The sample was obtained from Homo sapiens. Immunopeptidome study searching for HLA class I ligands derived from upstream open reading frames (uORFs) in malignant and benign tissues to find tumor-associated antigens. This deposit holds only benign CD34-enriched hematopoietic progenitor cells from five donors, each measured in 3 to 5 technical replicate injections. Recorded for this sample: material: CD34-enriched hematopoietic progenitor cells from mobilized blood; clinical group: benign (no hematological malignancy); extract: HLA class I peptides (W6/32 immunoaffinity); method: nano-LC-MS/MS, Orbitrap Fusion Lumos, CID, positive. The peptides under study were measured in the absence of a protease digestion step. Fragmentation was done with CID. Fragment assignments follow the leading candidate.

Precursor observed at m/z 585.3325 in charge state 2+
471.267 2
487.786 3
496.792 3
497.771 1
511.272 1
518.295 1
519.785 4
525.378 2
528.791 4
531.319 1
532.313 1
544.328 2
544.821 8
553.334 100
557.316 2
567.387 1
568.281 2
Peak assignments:
553.334,prec-CH4SO^2
519.785,b8^2
511.272,b8-NH3^2
Putative IDs:
1. RRM[Oxidation]LVQTHL (0.60)
2. none of these (0.40)
Precursor neutral mass: 1168.650 Da